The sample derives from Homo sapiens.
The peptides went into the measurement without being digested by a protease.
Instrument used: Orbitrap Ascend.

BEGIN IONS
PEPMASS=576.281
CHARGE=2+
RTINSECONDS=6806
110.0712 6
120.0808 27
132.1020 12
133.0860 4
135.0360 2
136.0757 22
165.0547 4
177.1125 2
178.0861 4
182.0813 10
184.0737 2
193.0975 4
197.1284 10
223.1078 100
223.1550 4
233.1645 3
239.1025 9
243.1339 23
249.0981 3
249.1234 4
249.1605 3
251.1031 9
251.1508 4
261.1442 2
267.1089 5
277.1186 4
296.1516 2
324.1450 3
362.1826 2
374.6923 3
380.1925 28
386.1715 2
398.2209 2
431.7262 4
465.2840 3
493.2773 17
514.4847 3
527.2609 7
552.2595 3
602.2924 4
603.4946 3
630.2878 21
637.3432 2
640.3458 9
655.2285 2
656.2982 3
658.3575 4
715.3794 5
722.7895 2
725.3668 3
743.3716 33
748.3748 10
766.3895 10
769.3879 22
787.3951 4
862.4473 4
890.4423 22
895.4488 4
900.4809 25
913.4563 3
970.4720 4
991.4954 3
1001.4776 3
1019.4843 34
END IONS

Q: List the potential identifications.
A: HWIDLTFGY, 99%

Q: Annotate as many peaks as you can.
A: 110.0712 [imm H], 120.0808 [imm F], 136.0757 [imm Y], 182.0813 [y1+], 239.1025 [y2+], 296.1516 [a2+], 324.1450 [b2+], 374.6923 [b6-H2O++], 386.1715 [y3+], 552.2595 [b4+], 748.3748 [b6-H2O+], 766.3895 [b6+], 895.4488 [b7-H2O+], 913.4563 [b7+], 970.4720 [b8+]
Probable co-eluting peptide: SYIEHIFEI [z=2] - 132.1020 [y1+], 251.1031 [b2+], 261.1442 [y2+], 630.2878 [b5+], 658.3575 [y5+], 743.3716 [b6+], 787.3951 [y6+], 890.4423 [b7+], 900.4809 [y7+], 1019.4843 [b8+]